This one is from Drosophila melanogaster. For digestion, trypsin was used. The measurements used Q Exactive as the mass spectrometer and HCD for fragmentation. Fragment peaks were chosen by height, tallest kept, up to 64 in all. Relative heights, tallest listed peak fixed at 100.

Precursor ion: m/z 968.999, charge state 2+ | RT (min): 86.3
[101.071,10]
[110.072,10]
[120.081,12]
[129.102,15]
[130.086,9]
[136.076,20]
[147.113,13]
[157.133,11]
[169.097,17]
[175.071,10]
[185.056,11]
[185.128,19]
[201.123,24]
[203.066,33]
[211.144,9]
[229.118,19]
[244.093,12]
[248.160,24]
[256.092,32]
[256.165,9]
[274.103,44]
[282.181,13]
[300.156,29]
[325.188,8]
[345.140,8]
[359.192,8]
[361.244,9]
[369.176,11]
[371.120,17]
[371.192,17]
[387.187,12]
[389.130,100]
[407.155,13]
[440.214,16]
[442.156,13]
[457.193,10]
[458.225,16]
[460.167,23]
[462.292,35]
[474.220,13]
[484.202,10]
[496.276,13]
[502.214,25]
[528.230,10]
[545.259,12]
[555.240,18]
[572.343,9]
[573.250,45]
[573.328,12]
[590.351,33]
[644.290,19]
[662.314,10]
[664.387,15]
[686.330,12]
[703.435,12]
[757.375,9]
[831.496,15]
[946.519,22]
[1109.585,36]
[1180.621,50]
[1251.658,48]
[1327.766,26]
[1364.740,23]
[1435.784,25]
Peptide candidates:
  DSADIALAAYDQIQTLTK | high, 99%
PTMs: none | Calculated mass: 1935.9789 Da | Share of listed intensity explained: 79% | Backbone bonds with an ion: 16 of 17 | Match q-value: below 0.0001 | Order taken from the database: D1-S2
Ions assigned: 389.130 b4 | 1180.621 y10 | 1251.658 y11 | 573.250 b6 | 274.103 b3 | 1109.585 y9 | 462.292 y4 | 203.066 b2 | 590.351 y5 | 256.092 b3-H2O | 300.156 ADI internal | 1435.784 y13 | 502.214 b5 | 201.123 DI-CO internal | 248.160 y2 | 1364.740 y12 | 946.519 y8 | 136.076 immonium Y | 229.118 DI internal | 185.128 IA internal | 555.240 b6-H2O | 371.120 b4-H2O | 371.192 ADIA internal | 129.102 y1-H2O | 831.496 y7 | 147.113 y1 | 407.155 YDQ internal | 474.220 a5 | 573.328 y5-NH3 | 387.187 SADI internal | 703.435 y6 | 686.330 b7 | 545.259 a6 | 244.093 DQ internal | 157.133 IA-CO internal | 185.056 b2-H2O | 175.071 a2 | 101.071 immonium Q | 484.202 b5-H2O | 256.165 ALA internal | 572.343 y5-H2O | 757.375 b8 | 361.244 y3 | 130.086 y1-NH3